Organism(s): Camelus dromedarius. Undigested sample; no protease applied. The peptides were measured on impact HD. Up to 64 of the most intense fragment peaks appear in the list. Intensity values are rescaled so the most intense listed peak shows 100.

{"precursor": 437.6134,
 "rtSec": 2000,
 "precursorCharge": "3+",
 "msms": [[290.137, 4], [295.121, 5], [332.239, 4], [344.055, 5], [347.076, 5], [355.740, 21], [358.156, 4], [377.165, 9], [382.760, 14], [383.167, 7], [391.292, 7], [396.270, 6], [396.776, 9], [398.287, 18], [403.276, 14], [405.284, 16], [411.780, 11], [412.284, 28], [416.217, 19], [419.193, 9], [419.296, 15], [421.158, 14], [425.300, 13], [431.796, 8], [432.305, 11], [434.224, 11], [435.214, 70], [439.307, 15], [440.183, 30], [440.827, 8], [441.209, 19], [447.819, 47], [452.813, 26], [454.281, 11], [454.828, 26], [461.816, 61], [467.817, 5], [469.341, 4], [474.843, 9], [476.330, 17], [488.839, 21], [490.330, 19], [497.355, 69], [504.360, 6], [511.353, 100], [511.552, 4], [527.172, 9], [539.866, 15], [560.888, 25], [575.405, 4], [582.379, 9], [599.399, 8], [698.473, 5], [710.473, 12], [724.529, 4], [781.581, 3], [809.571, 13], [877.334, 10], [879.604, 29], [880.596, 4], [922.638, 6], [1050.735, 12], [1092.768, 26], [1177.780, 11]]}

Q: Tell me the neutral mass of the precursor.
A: (m/z − 1.00728) × 3 = 1309.818 Da.

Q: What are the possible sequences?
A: [Acetyl]-AAIRKKLVVVGD, 0.99

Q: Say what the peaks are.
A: y3 = 290.137, b6 2+ = 355.740, internal IRK = 398.287, b7-H2O 2+ = 403.276, b7 2+ = 412.284, b8-H2O 2+ = 452.813, b4 = 454.281, b8 2+ = 461.816, b9 2+ = 511.353, b10 2+ = 560.888, b5 = 582.379, y11 2+ = 599.399, b6 = 710.473, b8 = 922.638, b11 = 1177.780

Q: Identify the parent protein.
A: Rho-related GTP-binding protein RhoB (Cadr_000017851, A0A5N4D6M0), residues 2 to 13.

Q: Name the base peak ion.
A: The peak at m/z 511.353 comes from b9 2+, that is, the first 9 residues (AAIRKKLVV), charge 2+.

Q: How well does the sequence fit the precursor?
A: The computed m/z is 437.6100; the error is therefore +7.8 ppm.

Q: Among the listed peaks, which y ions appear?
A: y3 and y11.